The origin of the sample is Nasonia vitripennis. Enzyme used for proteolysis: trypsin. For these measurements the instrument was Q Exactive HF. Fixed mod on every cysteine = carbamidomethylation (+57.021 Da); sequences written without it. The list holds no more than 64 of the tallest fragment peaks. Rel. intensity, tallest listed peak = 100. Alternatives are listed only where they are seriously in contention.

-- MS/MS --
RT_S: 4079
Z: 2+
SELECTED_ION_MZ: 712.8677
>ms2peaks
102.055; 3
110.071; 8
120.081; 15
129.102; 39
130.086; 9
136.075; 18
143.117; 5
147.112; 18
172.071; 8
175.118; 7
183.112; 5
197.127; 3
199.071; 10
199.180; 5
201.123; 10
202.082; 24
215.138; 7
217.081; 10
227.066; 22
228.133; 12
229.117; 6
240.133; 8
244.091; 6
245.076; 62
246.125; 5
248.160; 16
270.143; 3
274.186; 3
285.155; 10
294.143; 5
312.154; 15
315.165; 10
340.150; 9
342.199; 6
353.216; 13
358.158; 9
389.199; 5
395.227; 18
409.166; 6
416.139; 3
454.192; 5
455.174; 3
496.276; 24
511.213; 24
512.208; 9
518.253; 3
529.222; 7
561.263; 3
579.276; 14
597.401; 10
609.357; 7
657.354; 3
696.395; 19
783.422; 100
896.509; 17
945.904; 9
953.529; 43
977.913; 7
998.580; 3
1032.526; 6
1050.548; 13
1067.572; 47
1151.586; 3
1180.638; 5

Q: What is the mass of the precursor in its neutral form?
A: It is 1423.721 Da, since (m/z − 1.00728) × 2 gives that value.

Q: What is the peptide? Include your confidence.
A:
#1 EDINGISSLTFTK 0.99

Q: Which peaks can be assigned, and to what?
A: 783.422 is y7+, 245.076 is b2+, 1067.572 is y10+, 953.529 is y9+, 129.102 is y1-H2O+, 511.213 is b5-H2O+, 496.276 is y4+, 227.066 is b2-H2O+, 696.395 is y6+, 395.227 is y3+, 147.112 is y1+, 896.509 is y8+, 248.160 is y2+, 120.081 is F immonium, 1050.548 is y10-NH3+, 228.133 is internal-IN, 201.123 is internal-IS, 285.155 is internal-ING, 217.081 is a2+, 340.150 is b3-H2O+, 130.086 is y1-NH3+, 358.158 is b3+, 172.071 is internal-NG, 609.357 is y5+, 529.222 is b5+, 215.138 is internal-LT, 229.117 is internal-DI, 183.112 is internal-IS-H2O, 454.192 is b4-H2O+, 455.174 is b4-NH3+, 197.127 is internal-LT-H2O, 102.055 is a1+

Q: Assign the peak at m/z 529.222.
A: The ion b5+ gives the peak at m/z 529.222; it corresponds to the first 5 residues (EDING), charge 1+.

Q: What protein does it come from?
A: Lethal giant larvae homologue 2 domain-containing protein (A0A7M7H4I0), residues 925 to 937 (other genes whose proteins hold it: 5).

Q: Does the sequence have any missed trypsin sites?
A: No missed sites.

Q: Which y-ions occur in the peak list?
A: y1, y2, y3, y4, y5, y6, y7, y8, y9 and y10.